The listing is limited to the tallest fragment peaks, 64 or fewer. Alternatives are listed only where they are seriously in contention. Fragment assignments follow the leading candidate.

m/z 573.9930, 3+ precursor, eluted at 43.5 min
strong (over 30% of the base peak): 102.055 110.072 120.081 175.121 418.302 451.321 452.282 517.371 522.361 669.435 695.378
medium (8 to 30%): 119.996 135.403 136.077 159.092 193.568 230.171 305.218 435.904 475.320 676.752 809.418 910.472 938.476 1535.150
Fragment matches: 451.321: y1 | 522.361: y2 | 669.435: y3 | 452.282: b1 | 695.378: b3 | 809.418: b4 | 938.476: b5 | 910.472: a5 | 102.055: E immonium | 120.081: F immonium | 305.218: tag ion
Best match: (tmtpro)-FENNELFAK(tmtpro) (0.99)
PTMs: a TMTpro tag on the N-terminus and a TMTpro tag on K9; Chemical formula: C67[13C]14H124N14[15N]4O22; Matched intensity: 57%; Species: Mus musculus

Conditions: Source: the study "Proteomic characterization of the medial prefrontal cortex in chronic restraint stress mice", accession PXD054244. Species sampled: Mus musculus. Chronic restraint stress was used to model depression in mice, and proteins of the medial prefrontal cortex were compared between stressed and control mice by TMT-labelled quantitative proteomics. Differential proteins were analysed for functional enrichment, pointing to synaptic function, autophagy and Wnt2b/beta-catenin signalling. Sample conditions: material: medial prefrontal cortex. Cleaved with trypsin. The experiment used Orbitrap Fusion Lumos as its mass spectrometer.